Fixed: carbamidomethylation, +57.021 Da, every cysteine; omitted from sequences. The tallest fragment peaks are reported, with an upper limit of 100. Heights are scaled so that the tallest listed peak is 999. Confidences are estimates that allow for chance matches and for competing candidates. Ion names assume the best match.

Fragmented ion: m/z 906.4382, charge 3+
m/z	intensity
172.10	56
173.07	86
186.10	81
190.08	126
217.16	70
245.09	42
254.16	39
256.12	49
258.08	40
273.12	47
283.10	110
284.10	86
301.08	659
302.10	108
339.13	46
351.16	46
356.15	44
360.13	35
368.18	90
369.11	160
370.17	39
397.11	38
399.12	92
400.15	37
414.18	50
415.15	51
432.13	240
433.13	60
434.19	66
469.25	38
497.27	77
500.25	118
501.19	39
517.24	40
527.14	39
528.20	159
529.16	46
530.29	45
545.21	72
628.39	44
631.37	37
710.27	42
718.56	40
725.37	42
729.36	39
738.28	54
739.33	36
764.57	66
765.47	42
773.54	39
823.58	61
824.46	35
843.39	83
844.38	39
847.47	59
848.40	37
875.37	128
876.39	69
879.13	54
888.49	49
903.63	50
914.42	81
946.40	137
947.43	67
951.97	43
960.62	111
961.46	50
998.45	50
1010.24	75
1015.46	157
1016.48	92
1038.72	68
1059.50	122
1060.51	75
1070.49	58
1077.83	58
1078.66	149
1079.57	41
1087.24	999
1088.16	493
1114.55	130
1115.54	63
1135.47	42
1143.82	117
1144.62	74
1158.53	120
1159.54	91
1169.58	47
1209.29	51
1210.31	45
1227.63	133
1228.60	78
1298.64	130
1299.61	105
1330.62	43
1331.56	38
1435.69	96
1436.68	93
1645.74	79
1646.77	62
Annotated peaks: 254.16 -> y2 +VK[Label:13C(6)15N(2)] | 368.18 -> y3 +N | 497.27 -> y4 +E | 628.39 -> y5 +M | 729.36 -> y6 +T | 843.39 -> y7 +N | 914.42 -> y8 +A | 1015.46 -> y9 +T | 1114.55 -> y10 +V | 1227.63 -> y11 +L | 1298.64 -> y12 +A | 1435.69 -> y13 +H | 718.56 -> y13(2+) | 823.58 -> y15(2+) +PL | 1038.72 -> y19(2+) | 1087.24 -> y20(2+) +P | 1143.82 -> y21(2+) +L | 1209.29 -> y22(2+) +M | 173.07 -> b2 +DG | 301.08 -> b3 +Q | 432.13 -> b4 +M | 545.21 -> b5 +L | 1169.58 -> b11 | 710.27 -> b13(2+) +LH | 351.16 -> y3-NH3 | 998.45 -> y9-NH3 | 283.10 -> b3-H2O | 414.18 -> b4-H2O | 415.15 -> b4-NH3 | 528.20 -> b5-NH3 | 433.13 -> b4 M+1 | 529.16 -> b5-NH3 M+1 | 844.38 -> y7 M+1 | 1016.48 -> y9 M+1 | 1115.54 -> y10 M+1 | 1228.60 -> y11 M+1 | 1299.61 -> y12 M+1 | 1436.68 -> y13 M+1
Call: DGQMLPGEDEPLHALVTANTMENVK[Label:13C(6)15N(2)] [99%]
Modified residues: a heavy SILAC label on K25; Theoretical neutral mass: 2716.2928 Da; Precursor mass error: +0.0 ppm; Cleavages seen: 19 of 24; Source protein: Splicing factor 1 (SF1, Q15637); Protein's organism: Homo sapiens; Measured neutral mass: 2716.293 Da; Residues whose order the peaks leave open: D1-G2, G7-E10, V24-K25

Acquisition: Sampled organism(s): Homo sapiens. Instrument of acquisition: Orbitrap Fusion. Low-resolution MS/MS; allow 0.5 m/z on fragment masses.